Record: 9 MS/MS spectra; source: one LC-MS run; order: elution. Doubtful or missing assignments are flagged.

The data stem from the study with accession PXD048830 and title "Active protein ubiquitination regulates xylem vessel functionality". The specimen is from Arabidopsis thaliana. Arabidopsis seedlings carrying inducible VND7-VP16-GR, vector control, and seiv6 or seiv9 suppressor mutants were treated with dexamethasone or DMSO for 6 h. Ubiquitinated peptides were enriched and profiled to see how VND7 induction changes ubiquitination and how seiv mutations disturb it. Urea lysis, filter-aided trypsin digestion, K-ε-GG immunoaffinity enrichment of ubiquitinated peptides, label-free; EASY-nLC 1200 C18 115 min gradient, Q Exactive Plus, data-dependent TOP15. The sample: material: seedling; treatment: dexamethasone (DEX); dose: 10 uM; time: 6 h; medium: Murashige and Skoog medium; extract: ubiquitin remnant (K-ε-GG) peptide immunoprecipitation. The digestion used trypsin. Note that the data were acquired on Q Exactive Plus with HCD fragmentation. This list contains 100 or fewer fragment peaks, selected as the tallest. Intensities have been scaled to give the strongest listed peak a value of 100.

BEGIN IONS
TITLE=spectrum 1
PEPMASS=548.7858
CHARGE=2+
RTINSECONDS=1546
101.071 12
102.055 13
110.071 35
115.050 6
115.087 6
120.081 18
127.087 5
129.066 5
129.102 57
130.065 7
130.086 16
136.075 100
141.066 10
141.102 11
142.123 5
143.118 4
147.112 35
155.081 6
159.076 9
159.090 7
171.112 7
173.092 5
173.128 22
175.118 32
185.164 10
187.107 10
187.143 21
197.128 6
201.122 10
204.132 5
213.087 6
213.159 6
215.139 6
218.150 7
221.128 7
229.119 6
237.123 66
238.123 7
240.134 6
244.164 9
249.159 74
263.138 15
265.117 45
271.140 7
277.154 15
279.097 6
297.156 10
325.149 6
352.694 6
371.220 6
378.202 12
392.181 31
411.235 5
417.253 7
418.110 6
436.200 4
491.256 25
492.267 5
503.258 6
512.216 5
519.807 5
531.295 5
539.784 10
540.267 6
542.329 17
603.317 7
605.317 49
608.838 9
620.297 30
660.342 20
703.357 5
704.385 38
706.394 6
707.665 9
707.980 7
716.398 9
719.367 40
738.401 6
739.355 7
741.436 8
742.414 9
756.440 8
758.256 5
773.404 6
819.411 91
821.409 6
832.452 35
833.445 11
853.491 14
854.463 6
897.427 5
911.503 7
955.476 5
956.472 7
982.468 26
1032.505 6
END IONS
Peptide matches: {"IYDVGMK(gg)R with an M+1 precursor": "almost certain, 99%"}
Labelled peaks: 175.12 y1 +R, 417.25 y2 +K(gg), 605.32 y4 +GM, 704.39 y5 +V, 352.69 y5++, 819.41 y6 +D, 982.47 y7 +Y, 277.15 b2 +IY, 392.18 b3 +D, 491.26 b4 +V, 249.16 a2, 136.08 Imm-Y

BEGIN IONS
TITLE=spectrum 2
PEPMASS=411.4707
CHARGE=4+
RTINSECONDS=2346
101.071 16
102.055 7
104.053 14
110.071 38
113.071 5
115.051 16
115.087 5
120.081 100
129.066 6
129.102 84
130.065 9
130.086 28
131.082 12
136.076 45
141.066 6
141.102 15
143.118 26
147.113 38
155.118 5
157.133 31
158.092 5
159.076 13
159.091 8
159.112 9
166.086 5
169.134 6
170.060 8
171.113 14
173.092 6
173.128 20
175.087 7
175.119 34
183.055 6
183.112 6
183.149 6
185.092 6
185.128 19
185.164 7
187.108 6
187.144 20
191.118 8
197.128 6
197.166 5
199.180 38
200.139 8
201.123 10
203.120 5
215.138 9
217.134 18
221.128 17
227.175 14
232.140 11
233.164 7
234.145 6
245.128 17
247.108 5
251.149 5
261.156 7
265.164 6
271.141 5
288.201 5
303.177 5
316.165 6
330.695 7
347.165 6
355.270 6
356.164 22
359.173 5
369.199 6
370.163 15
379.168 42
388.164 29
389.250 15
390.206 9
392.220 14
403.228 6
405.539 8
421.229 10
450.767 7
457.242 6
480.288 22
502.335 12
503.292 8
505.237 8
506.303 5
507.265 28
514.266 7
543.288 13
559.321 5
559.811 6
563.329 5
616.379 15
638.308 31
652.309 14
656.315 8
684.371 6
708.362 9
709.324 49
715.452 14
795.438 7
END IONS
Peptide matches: {"LLSQDPFHEVK(gg)SK with an M+1 precursor": "about even, 55%"}
Labelled peaks: 147.11 y1 +K, 234.15 y2 +S, 421.23 y6++, 543.29 y8++ +PF, 227.18 b2 +LL, 129.10 y1-H2O, 130.09 y1-NH3, 656.32 y10-NH3++, 199.18 a2, 101.07 Imm-Q, 102.06 Imm-E, 110.07 Imm-H, 120.08 Imm-F

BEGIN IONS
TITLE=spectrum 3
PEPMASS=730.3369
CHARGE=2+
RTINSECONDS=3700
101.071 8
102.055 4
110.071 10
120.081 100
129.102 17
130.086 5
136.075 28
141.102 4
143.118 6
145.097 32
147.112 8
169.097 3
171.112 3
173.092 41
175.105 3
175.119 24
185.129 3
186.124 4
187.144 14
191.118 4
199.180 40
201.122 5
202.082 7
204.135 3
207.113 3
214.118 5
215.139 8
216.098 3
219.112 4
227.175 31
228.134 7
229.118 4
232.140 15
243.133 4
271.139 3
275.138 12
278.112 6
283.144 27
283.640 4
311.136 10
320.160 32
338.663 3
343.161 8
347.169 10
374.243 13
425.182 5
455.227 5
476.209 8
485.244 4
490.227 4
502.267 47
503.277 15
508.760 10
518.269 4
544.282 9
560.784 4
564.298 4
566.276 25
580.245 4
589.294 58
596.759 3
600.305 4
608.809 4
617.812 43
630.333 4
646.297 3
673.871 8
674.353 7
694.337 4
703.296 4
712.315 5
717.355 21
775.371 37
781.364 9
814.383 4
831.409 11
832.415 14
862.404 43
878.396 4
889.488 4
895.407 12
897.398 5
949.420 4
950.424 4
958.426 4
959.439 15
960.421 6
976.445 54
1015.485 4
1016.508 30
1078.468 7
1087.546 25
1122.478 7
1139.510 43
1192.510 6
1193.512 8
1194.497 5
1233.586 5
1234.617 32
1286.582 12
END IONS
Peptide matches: {"TAFYNSWSPTER with an M+1 precursor": "almost certain, 99%"}
Labelled peaks: 175.12 y1 +R, 502.27 y4 +PTE, 589.29 y5 +S, 775.37 y6 +W, 862.40 y7 +S, 976.45 y8 +N, 1139.51 y9 +Y, 1286.58 y10 +F, 173.09 b2 +TA, 320.16 b3 +F, 1122.48 y9-NH3, 580.25 b5-NH3, 145.10 a2, 191.12 int(AF-CO), 202.08 int(NS), 219.11 int(AF), 278.11 int(YN), 283.14 int(FY-CO), 311.14 int(FY), 425.18 int(FYN), 102.06 Imm-E, 120.08 Imm-F, 136.08 Imm-Y

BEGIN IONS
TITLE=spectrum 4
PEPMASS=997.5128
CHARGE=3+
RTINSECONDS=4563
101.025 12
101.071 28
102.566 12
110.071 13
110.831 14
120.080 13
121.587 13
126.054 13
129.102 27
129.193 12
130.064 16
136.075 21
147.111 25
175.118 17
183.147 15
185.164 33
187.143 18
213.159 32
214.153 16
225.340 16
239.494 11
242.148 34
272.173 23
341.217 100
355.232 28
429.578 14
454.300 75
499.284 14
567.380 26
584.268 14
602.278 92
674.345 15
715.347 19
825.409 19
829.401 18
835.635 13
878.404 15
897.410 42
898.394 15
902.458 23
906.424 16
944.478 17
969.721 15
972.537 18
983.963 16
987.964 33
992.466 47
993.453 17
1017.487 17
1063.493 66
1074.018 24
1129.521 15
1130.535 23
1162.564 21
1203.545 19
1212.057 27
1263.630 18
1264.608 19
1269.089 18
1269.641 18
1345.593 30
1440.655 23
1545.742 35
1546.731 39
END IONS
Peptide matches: {"VIQLIYNSGDVK(gg)GPQTVAYNLPNDEK with an M+1 precursor": "highly likely, 95%"}
Labelled peaks: 147.11 y1 +K, 602.28 y5, 715.35 y6 +L, 829.40 y7 +N, 992.47 y8 +Y, 1063.49 y9 +A, 1162.56 y10 +V, 1263.63 y11 +T, 1545.74 y14 +GPQ, 1130.54 y20++, 1212.06 y21++ +Y, 213.16 b2 +VI, 341.22 b3 +Q, 454.30 b4 +L, 567.38 b5 +I, 129.10 y1-H2O, 584.27 y5-H2O, 1203.55 y21-NH3++, 185.16 a2, 214.15 int(IQ-CO), 242.15 int(IQ), 355.23 int(IQL), 101.07 Imm-Q, 136.08 Imm-Y

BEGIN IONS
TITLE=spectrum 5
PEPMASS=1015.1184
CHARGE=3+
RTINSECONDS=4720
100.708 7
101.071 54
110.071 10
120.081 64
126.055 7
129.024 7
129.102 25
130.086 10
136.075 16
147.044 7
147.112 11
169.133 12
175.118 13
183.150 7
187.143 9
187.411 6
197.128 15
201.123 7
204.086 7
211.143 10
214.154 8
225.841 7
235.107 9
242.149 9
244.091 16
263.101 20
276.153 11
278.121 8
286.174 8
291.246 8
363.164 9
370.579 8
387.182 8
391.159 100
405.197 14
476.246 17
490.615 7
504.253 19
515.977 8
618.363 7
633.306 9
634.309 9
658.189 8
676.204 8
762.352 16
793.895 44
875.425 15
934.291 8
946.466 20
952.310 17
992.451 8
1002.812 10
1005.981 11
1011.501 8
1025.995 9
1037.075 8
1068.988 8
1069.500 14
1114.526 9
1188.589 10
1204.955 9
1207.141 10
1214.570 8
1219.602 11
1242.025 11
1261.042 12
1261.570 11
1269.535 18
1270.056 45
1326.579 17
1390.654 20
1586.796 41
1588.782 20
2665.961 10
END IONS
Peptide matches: {"FDQIGDDDSGEFEPVSDK(gg)AIEEVEEK with an M+2 precursor": "almost certain, 99%"}
Labelled peaks: 147.11 y1 +K, 276.15 y2 +E, 405.20 y3 +E, 633.31 y5 +EV, 762.35 y6 +E, 875.43 y7 +I, 946.47 y8 +A, 1188.59 y9 +K(gg), 1390.65 y11 +SD, 1586.80 y13 +PV, 793.90 y13++, 263.10 b2 +FD, 391.16 b3 +Q, 504.25 b4 +I, 1269.54 b22++, 129.10 y1-H2O, 130.09 y1-NH3, 387.18 y3-H2O, 1261.04 b22-NH3++, 235.11 a2, 363.16 a3, 476.25 a4, 169.13 int(PV-CO), 197.13 int(PV), 214.15 int(QI-CO), 242.15 int(QI), 244.09 int(DQ), 101.07 Imm-Q, 120.08 Imm-F, 634.31 y5 iso1

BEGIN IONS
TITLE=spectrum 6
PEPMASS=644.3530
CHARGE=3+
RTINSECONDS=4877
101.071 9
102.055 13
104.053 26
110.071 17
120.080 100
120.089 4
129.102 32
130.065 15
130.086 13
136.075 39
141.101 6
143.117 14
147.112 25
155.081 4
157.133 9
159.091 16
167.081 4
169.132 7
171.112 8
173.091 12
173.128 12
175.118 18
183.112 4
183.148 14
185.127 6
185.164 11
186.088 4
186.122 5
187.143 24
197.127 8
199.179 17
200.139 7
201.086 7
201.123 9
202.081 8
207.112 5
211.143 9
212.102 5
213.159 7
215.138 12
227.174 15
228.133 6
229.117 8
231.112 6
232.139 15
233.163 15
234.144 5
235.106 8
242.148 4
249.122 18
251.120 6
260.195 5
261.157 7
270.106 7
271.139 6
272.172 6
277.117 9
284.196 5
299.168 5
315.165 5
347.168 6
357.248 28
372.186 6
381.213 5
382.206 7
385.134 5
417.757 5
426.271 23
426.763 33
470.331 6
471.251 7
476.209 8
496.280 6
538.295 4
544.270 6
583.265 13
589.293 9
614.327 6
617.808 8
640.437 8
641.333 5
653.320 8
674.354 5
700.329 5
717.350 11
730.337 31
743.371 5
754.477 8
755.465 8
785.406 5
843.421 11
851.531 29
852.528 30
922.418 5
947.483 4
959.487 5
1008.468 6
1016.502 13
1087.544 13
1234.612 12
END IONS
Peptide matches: {"EFLK(gg)EVSMPN(deam)GLLPLK with an M+1 precursor": "more likely than not, 70%", "EFLK(gg)EVSMPNGLLPLK with an M+2 precursor": "less likely, 20%"}
The extra dalton could be deamidation or an isotope peak.
Labelled peaks under the best match: 147.11 y1 +K, 260.20 y2 +L, 357.25 y3 +P, 470.33 y4 +L, 640.44 y6 +GL, 755.47 y7 +N(deam), 852.53 y8 +P, 426.76 y8++, 277.12 b2 +EF, 947.48 b7, 129.10 y1-H2O, 130.09 y1-NH3, 641.33 y12-NH3++, 372.19 b3-H2O, 614.33 b4-H2O, 743.37 b5-H2O, 843.42 b6-NH3, 102.06 a1, 249.12 a2, 270.11 int(PN(deam)G), 284.20 int(GLL), 471.25 int(K(gg)EV), 104.05 Imm-M, 120.08 Imm-F

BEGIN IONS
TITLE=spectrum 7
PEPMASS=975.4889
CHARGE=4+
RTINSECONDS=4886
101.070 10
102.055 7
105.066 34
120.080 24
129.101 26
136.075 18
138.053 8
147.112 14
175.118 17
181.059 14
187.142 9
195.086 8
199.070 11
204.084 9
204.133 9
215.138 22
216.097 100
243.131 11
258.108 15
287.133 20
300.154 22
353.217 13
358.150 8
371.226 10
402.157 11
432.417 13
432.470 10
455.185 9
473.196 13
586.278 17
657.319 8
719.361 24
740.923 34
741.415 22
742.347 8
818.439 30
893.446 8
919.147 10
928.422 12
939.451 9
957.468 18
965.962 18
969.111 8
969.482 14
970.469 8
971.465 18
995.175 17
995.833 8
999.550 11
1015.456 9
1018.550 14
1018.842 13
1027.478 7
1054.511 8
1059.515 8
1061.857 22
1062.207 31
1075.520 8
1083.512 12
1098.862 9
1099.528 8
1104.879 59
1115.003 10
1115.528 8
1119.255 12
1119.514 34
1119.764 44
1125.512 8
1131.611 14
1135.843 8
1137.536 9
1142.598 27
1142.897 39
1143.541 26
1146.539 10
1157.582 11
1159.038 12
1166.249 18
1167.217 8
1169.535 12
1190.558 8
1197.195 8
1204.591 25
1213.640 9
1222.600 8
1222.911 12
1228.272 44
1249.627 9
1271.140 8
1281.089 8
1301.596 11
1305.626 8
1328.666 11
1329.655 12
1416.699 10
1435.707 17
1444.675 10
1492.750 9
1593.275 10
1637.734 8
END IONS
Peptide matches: {"SQADALEEALDVDDLEADRKPEDLQLSIVSGEK(gg)GK with an M+1 precursor": "almost certain, 99%"}
Labelled peaks: 147.11 y1 +K, 204.13 y2 +G, 719.36 y6, 818.44 y7 +V, 1018.55 y9 +SI, 1131.61 y10 +L, 999.55 y17++, 1213.64 y21++, 1271.14 y22++ +D, 1328.67 y23++ +D, 919.15 y24+++ +V, 1435.71 y25++ +D, 957.47 y25+++, 995.18 y26+++ +L, 1018.84 y27+++ +A, 1061.86 y28+++ +E, 1104.88 y29+++ +E, 1166.25 y31+++ +AL, 1204.59 y32+++ +D, 1228.27 y33+++ +A, 216.10 b2 +SQ, 287.13 b3 +A, 402.16 b4 +D, 473.20 b5 +A, 586.28 b6 +L, 1027.48 b28+++, 129.10 y1-H2O, 199.07 b2-NH3, 455.19 b5-H2O, 1125.51 b11-H2O, 258.11 int(ADA), 300.15 int(DAL), 101.07 Imm-Q, 102.06 Imm-E

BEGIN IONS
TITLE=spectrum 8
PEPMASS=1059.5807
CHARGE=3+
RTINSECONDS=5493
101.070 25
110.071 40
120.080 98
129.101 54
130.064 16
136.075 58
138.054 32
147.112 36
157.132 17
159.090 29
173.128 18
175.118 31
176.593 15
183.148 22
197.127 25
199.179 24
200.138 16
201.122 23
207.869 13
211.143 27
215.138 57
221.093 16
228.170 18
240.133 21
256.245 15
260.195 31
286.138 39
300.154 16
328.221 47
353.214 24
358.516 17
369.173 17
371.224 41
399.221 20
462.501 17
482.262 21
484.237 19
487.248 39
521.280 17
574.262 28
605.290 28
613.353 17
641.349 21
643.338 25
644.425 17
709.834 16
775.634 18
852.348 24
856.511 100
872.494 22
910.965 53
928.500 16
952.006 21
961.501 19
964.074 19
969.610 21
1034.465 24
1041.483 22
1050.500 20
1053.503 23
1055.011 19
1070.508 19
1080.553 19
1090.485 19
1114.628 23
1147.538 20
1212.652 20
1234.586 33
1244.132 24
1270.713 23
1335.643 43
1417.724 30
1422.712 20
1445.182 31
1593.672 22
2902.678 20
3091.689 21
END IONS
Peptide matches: {"LGDITIVK(gg)DAITPGSYFGNEIPDSIAIIK with an M+2 precursor": "highly likely, 90%"}
Labelled peaks: 147.11 y1 +K, 260.20 y2 +I, 644.43 y6, 856.51 y8 +PD, 910.97 y17++, 961.50 y18++ +T, 286.14 b3 +LGD, 399.22 b4 +I, 613.35 b6 +TI, 129.10 y1-H2O, 371.22 y7-H2O++, 482.26 b5-H2O, 300.15 int(DAI), 328.22 int(ITI), 484.24 int(PDSIA), 120.08 Imm-F, 136.08 Imm-Y

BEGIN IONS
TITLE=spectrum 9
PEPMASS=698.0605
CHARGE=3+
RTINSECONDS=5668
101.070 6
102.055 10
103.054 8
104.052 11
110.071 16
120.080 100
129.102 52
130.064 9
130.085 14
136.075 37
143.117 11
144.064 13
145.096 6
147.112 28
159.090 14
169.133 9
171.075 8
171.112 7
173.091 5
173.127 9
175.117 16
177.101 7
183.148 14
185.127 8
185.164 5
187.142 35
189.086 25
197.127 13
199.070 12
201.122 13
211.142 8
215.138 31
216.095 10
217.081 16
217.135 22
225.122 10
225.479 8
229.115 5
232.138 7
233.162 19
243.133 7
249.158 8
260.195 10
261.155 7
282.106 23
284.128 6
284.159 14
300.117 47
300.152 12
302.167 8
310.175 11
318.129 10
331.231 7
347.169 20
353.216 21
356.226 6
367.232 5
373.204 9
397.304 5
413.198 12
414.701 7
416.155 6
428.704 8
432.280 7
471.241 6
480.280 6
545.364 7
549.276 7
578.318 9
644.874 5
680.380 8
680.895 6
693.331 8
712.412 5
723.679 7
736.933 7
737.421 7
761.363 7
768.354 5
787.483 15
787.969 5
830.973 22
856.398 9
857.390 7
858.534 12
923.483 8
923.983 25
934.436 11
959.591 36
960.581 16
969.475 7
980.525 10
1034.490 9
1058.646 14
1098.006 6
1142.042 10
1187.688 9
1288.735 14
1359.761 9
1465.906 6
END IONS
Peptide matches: {"DTTISTLATEVTAK(gg)LTALK with an M+1 precursor": "almost certain, 99%"}
Labelled peaks: 147.11 y1 +K, 260.20 y2 +L, 331.23 y3 +A, 432.28 y4 +T, 545.36 y5 +L, 858.53 y7 +AK(gg), 959.59 y8 +T, 1058.65 y9 +V, 1187.69 y10 +E, 1288.74 y11 +T, 644.87 y11++, 1359.76 y12 +A, 736.93 y13++ +L, 830.97 y15++ +ST, 217.08 b2 +DT, 318.13 b3 +T, 129.10 y1-H2O, 130.09 y1-NH3, 199.07 b2-H2O, 300.12 b3-H2O, 413.20 b4-H2O, 189.09 a2, 284.16 int(TIS-H2O), 302.17 int(TIS), 373.20 int(STLA), 102.06 Imm-E